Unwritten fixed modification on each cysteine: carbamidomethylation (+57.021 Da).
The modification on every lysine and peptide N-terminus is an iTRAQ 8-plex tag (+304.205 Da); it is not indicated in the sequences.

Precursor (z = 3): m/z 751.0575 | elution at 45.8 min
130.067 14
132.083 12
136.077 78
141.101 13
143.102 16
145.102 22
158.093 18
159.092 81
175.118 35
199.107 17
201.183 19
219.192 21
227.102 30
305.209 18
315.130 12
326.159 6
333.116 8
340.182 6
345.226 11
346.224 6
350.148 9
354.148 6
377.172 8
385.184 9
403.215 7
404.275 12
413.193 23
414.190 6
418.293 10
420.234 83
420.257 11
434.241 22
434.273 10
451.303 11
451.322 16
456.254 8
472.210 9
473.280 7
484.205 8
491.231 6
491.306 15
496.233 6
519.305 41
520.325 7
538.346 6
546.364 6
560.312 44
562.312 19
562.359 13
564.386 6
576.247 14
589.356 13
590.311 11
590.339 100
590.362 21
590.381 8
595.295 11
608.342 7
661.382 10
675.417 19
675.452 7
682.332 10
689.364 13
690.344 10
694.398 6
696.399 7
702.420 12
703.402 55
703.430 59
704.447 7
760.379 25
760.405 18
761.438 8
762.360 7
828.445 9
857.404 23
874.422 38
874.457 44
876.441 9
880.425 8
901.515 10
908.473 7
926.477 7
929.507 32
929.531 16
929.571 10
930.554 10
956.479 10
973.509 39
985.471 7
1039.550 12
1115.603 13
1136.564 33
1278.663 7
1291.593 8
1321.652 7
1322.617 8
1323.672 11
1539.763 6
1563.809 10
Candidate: DVAIPEWYVNAESQLGR (99%)
Modified residues: only the fixed ones
Share of listed intensity explained: 52%
Backbone bonds with an ion: 14 of 16
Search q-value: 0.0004
Measured neutral mass: 2250.151 Da
Assignments: 136.077 imm. Y, 158.093 y1-17, 159.092 imm. W, 175.118 y1, 199.107 int PE-28, 227.102 int PE, 305.209 tag ion, 315.130 int NAE, 345.226 y3, 350.148 int WY, 420.234 b1, 456.254 y4-17, 473.280 y4, 491.306 a2, 519.305 b2, 560.312 y5, 562.359 a3, 576.247 int PEWY, 590.339 b3, 689.364 y6, 703.430 b4, 760.405 y7, 857.404 y8-17, 874.422 y8, 929.531 b6, 956.479 y9-17, 973.509 y9, 1115.603 b7, 1136.564 y10, 1278.663 b8

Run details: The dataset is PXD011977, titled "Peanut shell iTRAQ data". Origin (species): Arachis hypogaea. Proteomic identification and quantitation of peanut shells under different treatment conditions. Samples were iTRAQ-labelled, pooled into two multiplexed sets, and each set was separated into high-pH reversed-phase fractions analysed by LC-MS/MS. Conditions of this sample: run type: fraction series; material: shell; extract: high-pH reversed-phase peptide fraction; itraq channels: mixed treatment conditions. Digestion: trypsin. The mass spectrometer was TripleTOF 5600.